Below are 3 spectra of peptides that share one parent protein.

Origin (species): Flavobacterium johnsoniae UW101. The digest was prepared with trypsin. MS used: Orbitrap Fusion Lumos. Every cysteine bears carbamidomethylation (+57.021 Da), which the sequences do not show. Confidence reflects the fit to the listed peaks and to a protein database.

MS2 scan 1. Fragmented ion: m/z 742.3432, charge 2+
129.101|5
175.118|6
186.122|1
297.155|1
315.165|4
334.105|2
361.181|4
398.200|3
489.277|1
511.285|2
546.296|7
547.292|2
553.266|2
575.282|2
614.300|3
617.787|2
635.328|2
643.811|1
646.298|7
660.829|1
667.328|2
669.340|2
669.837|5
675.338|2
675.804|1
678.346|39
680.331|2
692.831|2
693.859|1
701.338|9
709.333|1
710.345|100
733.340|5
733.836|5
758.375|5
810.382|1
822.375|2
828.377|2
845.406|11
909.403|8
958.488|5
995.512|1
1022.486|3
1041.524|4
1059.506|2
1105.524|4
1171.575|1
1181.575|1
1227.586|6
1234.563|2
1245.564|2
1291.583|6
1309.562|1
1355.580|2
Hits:
1) KGEM(ox)LSM(ox)EGKGER [firm, 99%]
What each peak is:
ion	m/z
y1	175.12
b2	186.12
b3-H2O	297.16
b3	315.17
int. GEM(ox)	334.11
y3	361.18
b4-CH4SO	398.20
y4	489.28
b5-CH4SO	511.29
y5	546.30
b5	575.28
y6	675.34
prec-CH4SO++	710.35
prec-H2O++	733.34
prec-NH3++	733.84
y7-CH4SO	758.38
y7	822.38
y8-CH4SO	845.41
y8	909.40
y9-CH4SO	958.49
y9	1022.49
b10-CH4SO	1059.51
y10-CH4SO	1105.52
y11-CH4SO	1234.56
b12-CH4SO	1245.56
y12-CH4SO	1291.58
b12	1309.56
y12	1355.58

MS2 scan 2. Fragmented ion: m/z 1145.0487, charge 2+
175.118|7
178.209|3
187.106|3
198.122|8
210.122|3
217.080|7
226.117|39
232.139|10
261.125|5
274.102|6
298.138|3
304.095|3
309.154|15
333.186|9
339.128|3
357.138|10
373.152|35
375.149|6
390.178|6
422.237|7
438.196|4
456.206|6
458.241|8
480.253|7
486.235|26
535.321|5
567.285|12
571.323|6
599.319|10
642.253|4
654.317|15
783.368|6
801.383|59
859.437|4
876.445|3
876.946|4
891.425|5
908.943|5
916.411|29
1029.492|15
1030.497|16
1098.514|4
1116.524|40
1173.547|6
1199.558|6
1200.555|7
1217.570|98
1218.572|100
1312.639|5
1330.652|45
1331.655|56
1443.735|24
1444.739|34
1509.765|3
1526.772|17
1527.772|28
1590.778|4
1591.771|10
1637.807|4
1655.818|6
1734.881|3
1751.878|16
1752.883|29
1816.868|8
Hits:
1) VSEGTPQM(ox)LITSLDFSSFTGR [firm, 99%]
What each peak is:
ion	m/z
y1	175.12
b2	187.11
int. PQ-CO	198.12
int. SE	217.08
int. PQ	226.12
y2	232.14
int. M(ox)L	261.13
int. SEG	274.10
b3-H2O	298.14
y3	333.19
int. PQM(ox)	373.15
int. SEGT	375.15
b5-H2O	456.21
y4	480.25
int. PQM(ox)L	486.24
y5	567.29
int. PQM(ox)LI	599.32
y6	654.32
y7-H2O	783.37
y7	801.38
y8	916.41
y9	1029.49
y9 isotope	1030.50
y10-H2O	1098.51
y10	1116.52
y11-H2O	1199.56
y11-NH3	1200.56
y11	1217.57
y11 isotope	1218.57
y12-H2O	1312.64
y12	1330.65
y12 isotope	1331.66
y13	1443.74
y13 isotope	1444.74
y14-CH4SO	1526.77
y14-CH4SO isotope	1527.77
y14	1590.78
y16-CH4SO	1751.88
y16-CH4SO isotope	1752.88

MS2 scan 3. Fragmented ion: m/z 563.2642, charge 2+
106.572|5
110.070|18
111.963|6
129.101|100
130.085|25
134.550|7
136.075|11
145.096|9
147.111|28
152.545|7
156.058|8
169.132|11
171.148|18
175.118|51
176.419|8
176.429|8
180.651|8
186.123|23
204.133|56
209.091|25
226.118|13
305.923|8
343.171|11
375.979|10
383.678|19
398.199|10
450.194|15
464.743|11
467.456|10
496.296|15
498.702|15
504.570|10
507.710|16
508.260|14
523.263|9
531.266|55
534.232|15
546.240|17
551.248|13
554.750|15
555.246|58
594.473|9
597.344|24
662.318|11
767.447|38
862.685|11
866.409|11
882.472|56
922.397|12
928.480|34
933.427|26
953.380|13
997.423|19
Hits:
1) KGEM(ox)LSMEGK [firm, 98%]
What each peak is:
ion	m/z
y1-H2O	129.10
y1-NH3	130.09
y1	147.11
b2	186.12
y2	204.13
b4-CH4SO	398.20
prec-CH4SO++	531.27
y5	551.25
prec-NH3++	554.75
b6	662.32
b8	922.40
y9-CH4SO	933.43
y9	997.42
Another precursor seems to contribute: NKDGLTALHR (2+, m/z 562.81): y1 175.12, y4 496.30, y5 597.34, y7 767.45, y8 882.47

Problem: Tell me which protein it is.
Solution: Large ribosomal subunit assembly factor BipA (bipA, A5FA32).

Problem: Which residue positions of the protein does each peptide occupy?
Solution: VSEGTPQMLITSLDFSSFTGR (198-218), KGEMLSMEGK (421-430), KGEMLSMEGKGER (421-433).

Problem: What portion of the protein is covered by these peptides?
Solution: Coverage by residue: 34 of 598 (6%).